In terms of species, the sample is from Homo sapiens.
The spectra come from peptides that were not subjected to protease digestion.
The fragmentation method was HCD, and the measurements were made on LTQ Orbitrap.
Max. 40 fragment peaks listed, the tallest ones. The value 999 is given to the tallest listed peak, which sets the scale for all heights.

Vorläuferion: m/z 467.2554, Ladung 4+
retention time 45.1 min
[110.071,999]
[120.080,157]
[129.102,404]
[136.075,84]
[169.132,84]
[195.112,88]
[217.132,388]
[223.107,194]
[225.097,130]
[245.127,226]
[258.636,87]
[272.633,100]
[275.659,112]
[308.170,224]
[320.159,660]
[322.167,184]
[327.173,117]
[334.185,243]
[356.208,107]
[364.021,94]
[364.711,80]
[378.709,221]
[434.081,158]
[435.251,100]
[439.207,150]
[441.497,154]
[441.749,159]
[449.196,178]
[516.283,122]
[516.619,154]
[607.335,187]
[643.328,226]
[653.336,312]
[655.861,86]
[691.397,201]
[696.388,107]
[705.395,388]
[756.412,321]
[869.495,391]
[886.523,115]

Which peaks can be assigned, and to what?
223.107: y2 +FG
320.159: y3 +P
653.336: y6 +PVH
327.173: y6(2+)
225.097: b2 +SH
272.633: b4(2+) +RY
643.328: b5 +V
322.167: b5(2+)
756.412: b6 +I
378.709: b6(2+)
869.495: b7 +L
435.251: b7(2+)
607.335: b10(2+) +KSE
655.861: b11(2+) +P
705.395: b12(2+) +V
516.283: b13(3+) +H
439.207: y4-H2O
696.388: b12-H2O(2+)
217.132: int. PF-CO
245.127: int. PF
334.185: int. PVH
110.071: immonium H
120.080: immonium F
136.075: immonium Y
516.619: b13(3+) M+1

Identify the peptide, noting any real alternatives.
SHRYVILKSEPVHPFG
ID confidence: very high, 99%

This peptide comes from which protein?
Prolow-density lipoprotein receptor-related protein 1 (LRP1, Q07954), residues 2409 to 2424.

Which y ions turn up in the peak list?
y2, y3 and y6.

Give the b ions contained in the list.
b2, b4, b5, b6, b7, b10, b11, b12 and b13.